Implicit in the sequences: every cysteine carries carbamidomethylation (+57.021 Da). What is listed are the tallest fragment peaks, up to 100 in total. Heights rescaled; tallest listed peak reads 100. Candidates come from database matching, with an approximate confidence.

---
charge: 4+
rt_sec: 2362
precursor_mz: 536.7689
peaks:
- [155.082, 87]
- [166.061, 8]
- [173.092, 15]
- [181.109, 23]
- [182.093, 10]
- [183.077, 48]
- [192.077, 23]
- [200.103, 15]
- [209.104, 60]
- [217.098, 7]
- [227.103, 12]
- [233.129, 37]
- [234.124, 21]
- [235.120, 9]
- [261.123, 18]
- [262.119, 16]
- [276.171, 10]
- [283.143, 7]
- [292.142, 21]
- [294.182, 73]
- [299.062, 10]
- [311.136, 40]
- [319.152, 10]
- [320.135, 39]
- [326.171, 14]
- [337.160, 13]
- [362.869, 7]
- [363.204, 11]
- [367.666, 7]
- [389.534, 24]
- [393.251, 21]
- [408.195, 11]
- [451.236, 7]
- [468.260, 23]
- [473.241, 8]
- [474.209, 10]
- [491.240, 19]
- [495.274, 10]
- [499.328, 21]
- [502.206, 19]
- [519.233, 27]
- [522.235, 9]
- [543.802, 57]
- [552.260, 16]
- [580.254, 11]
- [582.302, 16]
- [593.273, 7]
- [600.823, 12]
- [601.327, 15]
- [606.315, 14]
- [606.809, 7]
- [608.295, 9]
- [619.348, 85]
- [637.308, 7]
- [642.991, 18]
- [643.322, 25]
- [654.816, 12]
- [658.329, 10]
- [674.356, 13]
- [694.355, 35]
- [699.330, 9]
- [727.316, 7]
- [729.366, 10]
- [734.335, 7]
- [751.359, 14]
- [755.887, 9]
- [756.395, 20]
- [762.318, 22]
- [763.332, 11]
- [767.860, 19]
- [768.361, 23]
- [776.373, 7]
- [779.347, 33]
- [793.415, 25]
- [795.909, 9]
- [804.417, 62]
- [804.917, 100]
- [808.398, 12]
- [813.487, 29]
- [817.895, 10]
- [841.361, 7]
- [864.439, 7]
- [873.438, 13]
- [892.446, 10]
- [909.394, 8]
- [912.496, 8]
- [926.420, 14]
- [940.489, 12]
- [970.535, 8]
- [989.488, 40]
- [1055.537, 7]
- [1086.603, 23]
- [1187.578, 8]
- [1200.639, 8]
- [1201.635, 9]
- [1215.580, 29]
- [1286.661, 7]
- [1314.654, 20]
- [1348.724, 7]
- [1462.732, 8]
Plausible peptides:
  EAQAHPYFNPVRDPEVFK, 99%
Modified residues: none; Precursor error: -1.0 ppm; Intensity explained: 44%; Cleavages seen: 10 of 17; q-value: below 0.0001
Peak labels: y13(2+) iso1 = 804.92, y5 = 619.35, y2 = 294.18, y13(2+) = 804.42, y9(2+) = 543.80, b2-18 = 183.08, b3-18 = 311.14, int PVRDPE = 694.36, b7-18 = 779.35, b5-18 = 519.23, int PVRD = 468.26, y9 = 1086.60, y3 = 393.25, y14(3+) = 582.30, y5-18 = 601.33, a2 = 173.09, b8-18 = 926.42, int PEV = 326.17, int QAH = 337.16, y7-17 = 873.44, y11(2+) = 674.36, y10(2+) = 600.82, int PYF = 408.20, y8(2+) = 495.27, y2-18 = 276.17, y12(2+) = 755.89, y10 iso1 = 1201.64, int PYFN = 522.24, y13-17(2+) = 795.91, y10 = 1200.64, int PEVF = 473.24, y14-17(2+) = 864.44, y9(3+) = 362.87

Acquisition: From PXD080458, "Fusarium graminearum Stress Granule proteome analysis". Species sampled: Fusarium graminearum. Sample details: extract: stress granule-enriched fraction. The protease here was trypsin. For these measurements the instrument was Q Exactive.